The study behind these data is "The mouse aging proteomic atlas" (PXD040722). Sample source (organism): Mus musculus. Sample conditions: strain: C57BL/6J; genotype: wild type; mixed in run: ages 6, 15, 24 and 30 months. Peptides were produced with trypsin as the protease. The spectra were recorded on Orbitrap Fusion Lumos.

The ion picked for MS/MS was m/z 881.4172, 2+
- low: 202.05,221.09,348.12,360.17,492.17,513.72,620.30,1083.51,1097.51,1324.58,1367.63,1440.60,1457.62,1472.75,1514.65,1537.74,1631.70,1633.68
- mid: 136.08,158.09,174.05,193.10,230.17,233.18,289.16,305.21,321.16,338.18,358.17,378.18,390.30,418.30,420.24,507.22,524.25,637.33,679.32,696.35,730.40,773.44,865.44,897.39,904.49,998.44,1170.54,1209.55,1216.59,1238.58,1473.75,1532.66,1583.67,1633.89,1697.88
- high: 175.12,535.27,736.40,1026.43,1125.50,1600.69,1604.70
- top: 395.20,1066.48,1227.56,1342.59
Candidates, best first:
#1 (+304.21)-DDGSW(+31.99)EVIEGYR 0.90
Formula: C70[13C]7H113N17[15N]2O28; Bond coverage: 11 of 11; From protein: Glutamate dehydrogenase 1, mitochondrial (Glud1, P26443); Protein's organism: Mus musculus; Observed mass: 1760.820 Da
Peak assignments:
| m/z | ion |
|---|---|
| 136.08 | imm Y |
| 158.09 | y1-NH3+ |
| 175.12 | y1+ |
| 193.10 | GY-CO internal |
| 221.09 | GY internal |
| 305.21 | whole tag |
| 321.16 | y2-NH3+ |
| 338.18 | y2+ |
| 348.12 | W(+31.99)E internal |
| 378.18 | y3-NH3+ |
| 395.20 | y3+ |
| 420.24 | b1+ |
| 492.17 | GSW(+31.99)E internal |
| 507.22 | y4-NH3+ |
| 524.25 | y4+ |
| 535.27 | b2+ |
| 620.30 | y5-NH3+ |
| 637.33 | y5+ |
| 679.32 | b4+ |
| 736.40 | y6+ |
| 865.44 | y7+ |
| 897.39 | b5+ |
| 998.44 | a6+ |
| 1026.43 | b6+ |
| 1066.48 | y8-NH3+ |
| 1083.51 | y8+ |
| 1097.51 | a7+ |
| 1125.50 | b7+ |
| 1170.54 | y9+ |
| 1209.55 | y10-H2O+ |
| 1227.56 | y10+ |
| 1238.58 | b8+ |
| 1324.58 | y11-H2O+ |
| 1342.59 | y11+ |
| 1367.63 | b9+ |